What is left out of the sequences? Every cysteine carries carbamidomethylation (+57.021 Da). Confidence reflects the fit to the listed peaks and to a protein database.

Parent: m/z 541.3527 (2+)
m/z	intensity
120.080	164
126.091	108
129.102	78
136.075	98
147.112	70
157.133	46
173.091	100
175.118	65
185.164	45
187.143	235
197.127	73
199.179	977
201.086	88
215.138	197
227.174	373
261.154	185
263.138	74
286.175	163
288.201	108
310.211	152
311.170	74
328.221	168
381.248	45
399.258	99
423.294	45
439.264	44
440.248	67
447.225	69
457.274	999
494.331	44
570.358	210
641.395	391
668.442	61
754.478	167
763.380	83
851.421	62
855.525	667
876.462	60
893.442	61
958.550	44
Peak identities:
- 147.11: y1 +K
- 261.15: y2 +N
- 457.27: y4 +PV
- 570.36: y5 +I
- 641.40: y6 +A
- 754.48: y7 +L
- 855.53: y8 +T
- 227.17: b2 +LI
- 328.22: b3 +T
- 129.10: y1-H2O
- 439.26: y4-H2O
- 440.25: y4-NH3
- 310.21: b3-H2O
- 423.29: b4-H2O
- 494.33: b5-H2O
- 199.18: a2
- 187.14: internal IT-CO
- 197.13: internal PV
- 215.14: internal IT
- 286.18: internal TLA
- 311.17: internal PVN
- 381.25: internal AIPV
- 399.26: internal ITLA
Sequences that fit:
1. LITLAIPVNK [0.99]
Mods: none | Chemical formula: C51H92N12O13 | Theoretical neutral mass: 1080.6907 Da | Error: +0.2 ppm | Explained intensity: 81% | Backbone bonds with an ion: 7 of 9 | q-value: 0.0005 | Measured neutral mass: 1080.691 Da

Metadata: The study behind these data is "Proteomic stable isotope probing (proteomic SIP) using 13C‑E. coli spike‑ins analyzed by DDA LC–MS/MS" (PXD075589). Digest: trypsin. How were the spectra acquired? On Orbitrap Fusion, using HCD.